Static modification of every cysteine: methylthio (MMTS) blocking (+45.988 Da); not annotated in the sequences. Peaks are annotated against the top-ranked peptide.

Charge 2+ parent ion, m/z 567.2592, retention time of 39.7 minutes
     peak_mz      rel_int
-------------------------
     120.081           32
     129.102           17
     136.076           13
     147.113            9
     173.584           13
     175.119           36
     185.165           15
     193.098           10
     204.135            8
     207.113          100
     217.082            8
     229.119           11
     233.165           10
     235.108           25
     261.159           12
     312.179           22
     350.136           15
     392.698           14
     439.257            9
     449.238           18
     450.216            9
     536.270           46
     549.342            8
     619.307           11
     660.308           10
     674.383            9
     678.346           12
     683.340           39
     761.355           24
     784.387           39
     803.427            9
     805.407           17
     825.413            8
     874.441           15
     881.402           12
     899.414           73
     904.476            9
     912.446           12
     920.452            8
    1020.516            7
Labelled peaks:
y_1: 175.12
y_2: 312.18
y_3: 449.24
y_4: 536.27
y_5: 683.34
y_6: 784.39
y_6^2: 392.70
y_7: 899.41
y_7^2: 450.22
b_2: 235.11
b_3: 350.14
y_7-H2O: 881.40
a_2: 207.11
internal DT: 217.08
imm F: 120.08
Top candidate: SFDTFSHHR (99%)
Mods: none; Formula: C50H68N16O15; Theoretical neutral mass: 1132.5050 Da; Cleavages seen: 7 of 8; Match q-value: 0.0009; Protein: Aldehyde dehydrogenase family 3 member B2 (Aldh3b2, E9Q3E1); Protein positions: 431-439; Organism: Mus musculus; Order taken from the database: S1-F2

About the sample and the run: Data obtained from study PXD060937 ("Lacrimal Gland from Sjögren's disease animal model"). Taxon: Mus musculus. The study compares the lacrimal gland proteome of a mouse model of Sjögren's disease and aqueous-deficient dry eye with wild-type control mice. Lacrimal glands from 38-week-old male NOD-derived NOR/LtJ mice and age- and sex-matched BALB/c controls were analysed by label-free quantitative proteomics. Digestion protease: trypsin. Instrument: Orbitrap Fusion ETD (fragmentation by HCD).